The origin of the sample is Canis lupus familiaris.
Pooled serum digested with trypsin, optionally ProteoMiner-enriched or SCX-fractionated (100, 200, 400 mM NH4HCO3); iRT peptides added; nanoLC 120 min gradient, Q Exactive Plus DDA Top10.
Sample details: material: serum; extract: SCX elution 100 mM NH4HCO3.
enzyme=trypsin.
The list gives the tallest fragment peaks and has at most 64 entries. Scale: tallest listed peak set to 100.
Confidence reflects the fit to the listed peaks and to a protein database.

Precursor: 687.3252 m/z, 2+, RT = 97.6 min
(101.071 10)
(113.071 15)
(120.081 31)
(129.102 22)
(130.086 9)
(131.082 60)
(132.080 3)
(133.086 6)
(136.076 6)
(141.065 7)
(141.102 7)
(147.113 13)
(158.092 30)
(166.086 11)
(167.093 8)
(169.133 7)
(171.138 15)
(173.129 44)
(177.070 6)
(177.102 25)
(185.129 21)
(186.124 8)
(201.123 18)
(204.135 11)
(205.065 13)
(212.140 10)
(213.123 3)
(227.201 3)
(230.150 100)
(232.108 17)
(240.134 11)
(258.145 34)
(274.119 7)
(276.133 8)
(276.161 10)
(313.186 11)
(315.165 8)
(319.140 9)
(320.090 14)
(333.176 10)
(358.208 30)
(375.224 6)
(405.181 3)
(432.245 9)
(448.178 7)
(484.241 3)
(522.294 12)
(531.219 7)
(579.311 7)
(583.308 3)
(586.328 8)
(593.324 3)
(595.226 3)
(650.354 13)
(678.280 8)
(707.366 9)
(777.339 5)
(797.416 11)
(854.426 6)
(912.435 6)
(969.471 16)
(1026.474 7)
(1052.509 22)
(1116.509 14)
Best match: [Carbamidomethyl]-TVM[Oxidation]GDFGAFVEK
P(correct): 65%
Observed mass: 1372.636 Da
Peaks accounted for:
y1	147.113
y2	276.161
y3	375.224
y4	522.294
y5	593.324
y6	650.354
y7	797.416
y9	969.471
y10	1116.509
b2	258.145
b3	405.181
y1-H2O	129.102
y1-NH3	130.086
y10-CH4SO	1052.509
b2-H2O	240.134
a1	131.082
a2	230.150
internal-FGA	276.133
internal-M[Oxidation]GD	320.090
imm(F)	120.081